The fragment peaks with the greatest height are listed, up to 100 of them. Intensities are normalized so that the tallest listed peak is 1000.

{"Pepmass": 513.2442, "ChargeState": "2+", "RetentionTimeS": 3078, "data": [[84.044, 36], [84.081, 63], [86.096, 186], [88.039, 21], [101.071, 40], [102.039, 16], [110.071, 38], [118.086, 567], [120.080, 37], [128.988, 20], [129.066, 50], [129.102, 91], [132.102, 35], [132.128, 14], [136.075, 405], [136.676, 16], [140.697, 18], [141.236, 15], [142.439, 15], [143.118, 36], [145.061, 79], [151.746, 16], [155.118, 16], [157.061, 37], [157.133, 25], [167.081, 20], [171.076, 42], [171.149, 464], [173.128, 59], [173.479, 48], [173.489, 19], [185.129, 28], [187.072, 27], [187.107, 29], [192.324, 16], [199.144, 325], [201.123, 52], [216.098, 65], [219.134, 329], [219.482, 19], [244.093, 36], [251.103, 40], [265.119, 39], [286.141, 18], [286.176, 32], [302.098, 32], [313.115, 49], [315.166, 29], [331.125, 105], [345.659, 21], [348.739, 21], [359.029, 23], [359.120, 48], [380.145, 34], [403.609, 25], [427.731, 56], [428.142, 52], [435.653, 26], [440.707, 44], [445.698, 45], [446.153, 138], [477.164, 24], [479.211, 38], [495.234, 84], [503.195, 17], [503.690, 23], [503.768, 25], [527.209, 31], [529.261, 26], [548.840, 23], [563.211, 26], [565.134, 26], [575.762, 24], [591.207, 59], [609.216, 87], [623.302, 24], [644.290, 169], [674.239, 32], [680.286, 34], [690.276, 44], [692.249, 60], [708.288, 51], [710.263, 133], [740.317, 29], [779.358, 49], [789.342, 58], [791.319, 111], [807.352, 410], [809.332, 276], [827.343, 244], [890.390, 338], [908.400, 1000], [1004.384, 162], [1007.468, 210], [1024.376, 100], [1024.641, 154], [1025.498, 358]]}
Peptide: VVSGADDYTV
Conf.: confident, 99%
Chemical formula: C44H68N10O18 | Intensity explained: 61% | Backbone bonds with an ion: 6 of 9 | Protein match: U3 small nucleolar RNA-associated protein 15 homolog (UTP15, Q8TED0) | Species: Homo sapiens | Order not shown by the fragments: G4-D6
Fragment matches: 88.039 = imm. D, 101.071 = internal GA-CO, 118.086 = y1, 129.066 = internal GA, 136.075 = imm. Y, 145.061 = internal SG, 171.149 = a2, 187.072 = internal AD, 187.107 = internal VS, 199.144 = b2, 201.123 = y2-H2O, 216.098 = internal SGA, 219.134 = y2, 244.093 = internal GAD, 265.119 = internal YT, 286.176 = b3, 302.098 = internal ADD, 315.166 = internal VSGA, 331.125 = internal SGAD, 359.120 = internal GADD, 380.145 = internal DYT, 479.211 = y4-H2O, 529.261 = b6, 644.290 = b7, 740.317 = y7, 779.358 = a8, 789.342 = b8-H2O, 807.352 = b8, 809.332 = y8-H2O, 827.343 = y8, 890.390 = b9-H2O, 908.400 = b9

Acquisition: This one is from Homo sapiens. Sample details: run type: fraction series; strain: SK-N-MC expressing HLA-A*02:01; material: cells; health: Ewing sarcoma; treatment: untreated; extract: HLA class I peptides (bb7.2 immunoprecipitation); fraction: 3. There was no protease digestion in this experiment. Instrument used: Orbitrap Fusion.